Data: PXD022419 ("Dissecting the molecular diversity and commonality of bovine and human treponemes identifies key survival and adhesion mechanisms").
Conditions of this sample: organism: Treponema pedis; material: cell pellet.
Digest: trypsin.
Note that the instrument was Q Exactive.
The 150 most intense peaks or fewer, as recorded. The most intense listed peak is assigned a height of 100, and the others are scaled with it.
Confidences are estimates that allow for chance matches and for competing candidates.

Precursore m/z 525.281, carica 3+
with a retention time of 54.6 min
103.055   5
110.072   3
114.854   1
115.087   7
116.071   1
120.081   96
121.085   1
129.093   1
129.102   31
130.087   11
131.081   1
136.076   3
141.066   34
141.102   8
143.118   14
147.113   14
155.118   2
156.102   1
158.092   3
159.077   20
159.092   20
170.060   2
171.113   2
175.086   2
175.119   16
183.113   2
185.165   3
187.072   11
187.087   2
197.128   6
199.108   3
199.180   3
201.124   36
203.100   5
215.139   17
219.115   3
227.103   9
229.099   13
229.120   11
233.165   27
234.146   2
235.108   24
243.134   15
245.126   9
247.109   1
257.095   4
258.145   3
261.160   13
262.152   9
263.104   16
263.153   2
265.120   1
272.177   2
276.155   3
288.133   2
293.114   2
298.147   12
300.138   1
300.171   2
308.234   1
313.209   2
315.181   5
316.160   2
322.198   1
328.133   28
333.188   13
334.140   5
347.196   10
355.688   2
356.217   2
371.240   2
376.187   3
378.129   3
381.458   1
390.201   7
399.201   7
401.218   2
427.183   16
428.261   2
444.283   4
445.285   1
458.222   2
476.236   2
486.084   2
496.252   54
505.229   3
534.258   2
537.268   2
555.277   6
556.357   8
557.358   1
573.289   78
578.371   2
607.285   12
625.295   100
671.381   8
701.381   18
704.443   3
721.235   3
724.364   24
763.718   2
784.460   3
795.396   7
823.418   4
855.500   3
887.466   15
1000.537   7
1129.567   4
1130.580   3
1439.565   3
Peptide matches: {"DILDFDAIDGKPVR": "99%"}
Elemental formula: C70H112N18O23
Bond coverage: 7 of 13
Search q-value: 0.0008
Neutral mass: 1572.821 Da
Assigned peaks: immonium F at 120.081; a2 at 201.124; y1 at 175.119; b2 at 229.120; y6 at 671.381; y5 at 556.357; y1-NH3 at 158.092; y8 at 855.500; y7 at 784.460; y3 at 371.240; y8++ at 428.261; immonium F isotope at 121.085; y5 isotope at 557.358